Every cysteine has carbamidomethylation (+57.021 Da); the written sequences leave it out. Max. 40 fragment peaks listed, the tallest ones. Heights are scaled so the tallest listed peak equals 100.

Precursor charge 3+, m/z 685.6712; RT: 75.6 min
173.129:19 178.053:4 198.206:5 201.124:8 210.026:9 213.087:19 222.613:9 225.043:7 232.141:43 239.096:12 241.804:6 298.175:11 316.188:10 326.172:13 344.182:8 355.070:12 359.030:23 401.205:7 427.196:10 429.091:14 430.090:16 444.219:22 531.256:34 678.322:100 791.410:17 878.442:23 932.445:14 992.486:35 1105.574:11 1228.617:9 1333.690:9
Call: (+42.01)-TSIGTGYDLLNSIFSPDGR, near certain
Modified residues: acetylation on the N-terminus; Chemical formula: C90H139N23O32; Precursor mass error: -1.9 ppm; Bond coverage: 11 of 18; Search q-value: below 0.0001; Source protein: Proteasome subunit alpha type (FUG_LOCUS145485, A0A4U9EMS7); Protein positions: 2-20; Taxon: Gibberella zeae; Observed mass: 2053.992 Da
Explained peaks: 232.141 is y2 +GR | 444.219 is y4 +PD | 222.613 is y4^2 | 531.256 is y5 +S | 678.322 is y6 +F | 791.410 is y7 +I | 878.442 is y8 +S | 992.486 is y9 +N | 1105.574 is y10 +L | 1333.690 is y12 +DL | 344.182 is b3 +(+42.01)-TSI | 401.205 is b4 +G | 427.196 is y4-NH3 | 213.087 is b2-H2O | 326.172 is b3-H2O | 932.445 is b9-H2O | 316.188 is a3 | 173.129 is internal-SI-CO | 201.124 is internal-SI

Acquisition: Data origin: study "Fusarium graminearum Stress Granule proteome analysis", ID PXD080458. The sample derives from Fusarium graminearum. Proteolysis was carried out with trypsin. Instrument = Q Exactive.